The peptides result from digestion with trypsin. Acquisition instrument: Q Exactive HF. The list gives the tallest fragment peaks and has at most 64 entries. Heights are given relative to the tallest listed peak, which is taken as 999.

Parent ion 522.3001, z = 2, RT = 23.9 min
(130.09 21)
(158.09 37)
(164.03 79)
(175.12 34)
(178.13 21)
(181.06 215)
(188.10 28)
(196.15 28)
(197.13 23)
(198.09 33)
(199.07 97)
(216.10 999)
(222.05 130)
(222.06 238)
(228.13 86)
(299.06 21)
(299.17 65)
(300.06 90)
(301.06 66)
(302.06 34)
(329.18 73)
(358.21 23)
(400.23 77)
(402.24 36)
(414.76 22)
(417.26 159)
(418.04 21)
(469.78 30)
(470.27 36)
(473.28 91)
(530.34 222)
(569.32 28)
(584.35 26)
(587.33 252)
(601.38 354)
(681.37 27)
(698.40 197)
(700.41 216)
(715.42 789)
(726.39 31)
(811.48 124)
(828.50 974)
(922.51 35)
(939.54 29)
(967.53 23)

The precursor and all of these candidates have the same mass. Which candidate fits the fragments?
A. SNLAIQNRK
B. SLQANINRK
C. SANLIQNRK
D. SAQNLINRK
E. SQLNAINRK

E fits best.

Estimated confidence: 0.99
Assigned peaks: 417.26: y3, 530.34: y4, 601.38: y5, 715.42: y6, 358.21: y6^2+, 828.50: y7, 414.76: y7^2+, 216.10: b2, 329.18: b3, 130.09: y1-17, 400.23: y3-17, 584.35: y5-17, 698.40: y6-17, 811.48: y7-17, 939.54: y8-17, 470.27: y8-17^2+, 198.09: b2-18, 199.07: b2-17, 188.10: a2, 228.13: internal LN, 299.17: internal LNA